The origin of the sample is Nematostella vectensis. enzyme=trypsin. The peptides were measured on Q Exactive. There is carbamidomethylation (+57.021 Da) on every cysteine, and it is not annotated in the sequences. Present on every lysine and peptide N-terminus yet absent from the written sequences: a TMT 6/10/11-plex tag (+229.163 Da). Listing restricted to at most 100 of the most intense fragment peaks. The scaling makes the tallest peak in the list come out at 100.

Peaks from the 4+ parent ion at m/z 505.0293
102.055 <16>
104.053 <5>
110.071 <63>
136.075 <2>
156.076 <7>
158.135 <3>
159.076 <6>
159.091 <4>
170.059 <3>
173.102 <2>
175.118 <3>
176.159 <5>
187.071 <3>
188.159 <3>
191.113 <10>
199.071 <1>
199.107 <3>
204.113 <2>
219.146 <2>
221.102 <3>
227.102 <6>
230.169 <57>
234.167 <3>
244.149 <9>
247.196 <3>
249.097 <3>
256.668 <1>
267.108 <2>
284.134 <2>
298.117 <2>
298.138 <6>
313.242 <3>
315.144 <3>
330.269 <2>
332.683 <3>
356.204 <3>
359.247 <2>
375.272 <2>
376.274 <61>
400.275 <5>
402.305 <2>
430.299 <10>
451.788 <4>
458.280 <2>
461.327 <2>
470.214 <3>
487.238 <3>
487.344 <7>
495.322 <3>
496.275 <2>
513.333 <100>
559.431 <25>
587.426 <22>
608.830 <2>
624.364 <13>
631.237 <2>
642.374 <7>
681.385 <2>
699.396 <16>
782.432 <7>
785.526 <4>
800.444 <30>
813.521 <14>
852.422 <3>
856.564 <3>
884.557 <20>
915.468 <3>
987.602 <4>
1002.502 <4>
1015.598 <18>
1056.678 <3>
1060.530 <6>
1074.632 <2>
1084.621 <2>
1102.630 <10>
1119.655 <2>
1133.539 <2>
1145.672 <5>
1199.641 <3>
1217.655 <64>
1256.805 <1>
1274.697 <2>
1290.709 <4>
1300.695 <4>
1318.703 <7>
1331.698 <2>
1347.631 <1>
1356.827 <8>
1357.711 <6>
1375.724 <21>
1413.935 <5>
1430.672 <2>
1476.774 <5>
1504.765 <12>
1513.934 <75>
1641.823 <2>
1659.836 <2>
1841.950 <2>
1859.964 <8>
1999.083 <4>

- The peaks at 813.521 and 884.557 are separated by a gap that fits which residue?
  The interval measures 71.036 and matches alanine (A), residue mass 71.037.

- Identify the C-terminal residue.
  Lysine, i.e. K.

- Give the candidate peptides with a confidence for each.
  KPEAMSDTGEHK
Assignment confidence: 0.99
Runners-up: n/a

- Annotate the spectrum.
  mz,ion
376.274,y1
513.333,y2
642.374,y3
699.396,y4
800.444,y5
915.468,y6
1002.502,y7
1133.539,y8
1430.672,y11
587.426,b1
813.521,b3
884.557,b4
1015.598,b5
1102.630,b6
1217.655,b7
1318.703,b8
1375.724,b9
1504.765,b10
1641.823,b11
359.247,y1-NH3
495.322,y2-H2O
624.364,y3-H2O
681.385,y4-H2O
782.432,y5-H2O
1084.621,b6-H2O
1199.641,b7-H2O
1300.695,b8-H2O
1357.711,b9-H2O
559.431,a1
785.526,a3
856.564,a4
987.602,a5
1074.632,a6
1290.709,a8
1476.774,a10
159.076,int. TG
187.071,int. GE
199.107,int. PE-CO
227.102,int. PE
249.097,int. EH-H2O
267.108,int. EH
298.138,int. PEA
631.237,int. PEAMSD
102.055,Imm-E
104.053,Imm-M
110.071,Imm-H
230.169,cleaved tag